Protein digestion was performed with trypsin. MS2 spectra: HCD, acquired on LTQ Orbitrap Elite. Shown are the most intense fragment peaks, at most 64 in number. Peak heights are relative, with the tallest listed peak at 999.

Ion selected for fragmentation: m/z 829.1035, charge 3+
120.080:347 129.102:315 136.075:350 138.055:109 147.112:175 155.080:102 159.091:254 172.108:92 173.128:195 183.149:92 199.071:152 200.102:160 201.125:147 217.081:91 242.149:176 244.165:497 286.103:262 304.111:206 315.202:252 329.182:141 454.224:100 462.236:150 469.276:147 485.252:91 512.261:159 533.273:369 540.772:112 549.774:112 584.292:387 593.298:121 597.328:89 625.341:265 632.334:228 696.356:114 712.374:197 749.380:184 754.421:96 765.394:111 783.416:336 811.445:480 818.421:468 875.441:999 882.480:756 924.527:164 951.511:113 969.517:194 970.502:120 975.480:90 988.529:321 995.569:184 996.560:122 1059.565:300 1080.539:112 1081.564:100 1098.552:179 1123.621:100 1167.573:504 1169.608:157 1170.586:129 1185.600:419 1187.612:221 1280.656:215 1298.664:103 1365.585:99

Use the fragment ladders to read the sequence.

For the precursor at m/z 829.1035 in charge state 3+, the neutral mass is 2484.289 Da.

y series, C-terminal residue first, counted from water plus a proton (19.018):
y1 147.112: +128.094 = K
y2 244.165: +97.053 = P
y3 315.202: +71.037 = A
y4 462.236: +147.034 = M(+15.99)
y5 533.273: +71.037 = A
y6 632.334: +99.061 = V
y7 818.421: +186.087 = W
y8 875.441: +57.020 = G
y9 988.529: +113.088 = L/I
y10 1059.565: +71.036 = A
y11 1187.612: +128.047 = Q
The last y ion falls 1297.68 short of MH+, which corresponds to residues not identified by this step

The b series goes from the N-terminus, and its starting value is a proton (1.007):
b 512.261: +511.254 = residues not identified by this step
b 625.341: +113.080 = L/I
b 712.374: +87.033 = S
b 783.416: +71.042 = A
b 882.480: +99.064 = V
b 969.517: +87.037 = S
b 1098.552: +129.035 = E
b 1185.600: +87.048 = S
b 1298.664: +113.064 = L/I

So far the sequence reads [gap 511.254]LSAVSESLQALGWVAM[Oxidation]APK, with masses in place of the unread parts. L is written for L/I.

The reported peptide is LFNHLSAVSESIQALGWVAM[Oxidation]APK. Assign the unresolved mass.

The gap of 511.254 is LFNH, calculated 511.254.
Whole peptide: calculated 2484.284 Da, measured 2484.289.

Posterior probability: 99%
What each peak is: 147.112 y_1; 244.165 y_2; 315.202 y_3; 462.236 y_4; 533.273 y_5; 632.334 y_6; 818.421 y_7; 875.441 y_8; 988.529 y_9; 1059.565 y_10; 1187.612 y_11; 512.261 b_4; 625.341 b_5; 712.374 b_6; 783.416 b_7; 882.480 b_8; 969.517 b_9; 485.252 b_9++; 1098.552 b_10; 549.774 b_10++; 1185.600 b_11; 593.298 b_11++; 1298.664 b_12; 749.380 b_14++; 129.102 y_1-H2O; 469.276 y_5-CH4SO; 754.421 y_7-CH4SO; 811.445 y_8-CH4SO; 924.527 y_9-CH4SO; 995.569 y_10-CH4SO; 1123.621 y_11-CH4SO; 1170.586 y_11-NH3; 765.394 b_7-H2O; 951.511 b_9-H2O; 1080.539 b_10-H2O; 540.772 b_10-H2O++; 1167.573 b_11-H2O; 584.292 b_11-H2O++; 1280.656 b_12-H2O; 172.108 int QA-CO; 199.071 int SE-H2O; 200.102 int QA; 217.081 int SE; 242.149 int IQ; 286.103 int SES-H2O; 304.111 int SES; 329.182 int SIQ; 120.080 immonium F; 159.091 immonium W